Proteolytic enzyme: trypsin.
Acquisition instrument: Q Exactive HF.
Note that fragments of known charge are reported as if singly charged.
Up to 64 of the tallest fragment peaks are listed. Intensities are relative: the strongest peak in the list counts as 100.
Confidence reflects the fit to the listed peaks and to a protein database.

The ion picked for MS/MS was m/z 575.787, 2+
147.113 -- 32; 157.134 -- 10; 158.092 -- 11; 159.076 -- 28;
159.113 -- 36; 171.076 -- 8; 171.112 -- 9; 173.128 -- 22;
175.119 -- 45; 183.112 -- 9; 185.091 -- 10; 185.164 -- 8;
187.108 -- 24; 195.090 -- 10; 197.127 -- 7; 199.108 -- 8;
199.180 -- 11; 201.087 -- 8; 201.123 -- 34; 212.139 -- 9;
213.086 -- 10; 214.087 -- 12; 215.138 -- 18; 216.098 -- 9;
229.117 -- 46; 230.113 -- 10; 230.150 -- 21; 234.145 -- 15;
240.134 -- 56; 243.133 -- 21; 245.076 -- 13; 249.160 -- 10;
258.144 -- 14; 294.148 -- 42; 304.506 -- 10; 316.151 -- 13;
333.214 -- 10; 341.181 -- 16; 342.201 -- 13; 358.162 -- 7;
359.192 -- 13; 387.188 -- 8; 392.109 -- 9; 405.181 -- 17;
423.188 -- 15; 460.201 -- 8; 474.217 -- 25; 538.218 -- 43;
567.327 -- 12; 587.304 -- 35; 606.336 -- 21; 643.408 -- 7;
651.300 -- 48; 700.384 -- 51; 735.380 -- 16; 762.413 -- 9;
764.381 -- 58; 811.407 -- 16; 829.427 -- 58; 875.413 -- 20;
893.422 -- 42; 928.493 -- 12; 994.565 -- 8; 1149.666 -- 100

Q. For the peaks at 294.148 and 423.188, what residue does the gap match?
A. The step is 129.040; glutamate (E) has residue mass 129.043 and matches it.

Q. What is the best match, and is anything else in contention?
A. ASVELLDEM[Oxidation]K
Estimated probability: 99%
Other possibilities: none

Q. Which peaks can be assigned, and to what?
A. 147.113 y1; 159.076 b2; 230.150 a3; 240.134 b3-18; 258.144 b3; 294.148 y2; 316.151 internal SVE; 342.201 internal VEL; 358.162 internal LDE; 359.192 a4; 387.188 b4; 392.109 internal DEM[Oxidation]; 405.181 y3-18; 423.188 y3; 474.217 y4-64; 538.218 y4; 587.304 y5-64; 651.300 y5; 700.384 y6-64; 764.381 y6; 829.427 y7-64; 875.413 y7-18; 893.422 y7; 928.493 y8-64

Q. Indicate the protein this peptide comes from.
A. Protein Aster-A (GRAMD1A, Q96CP6), residues 687 to 696.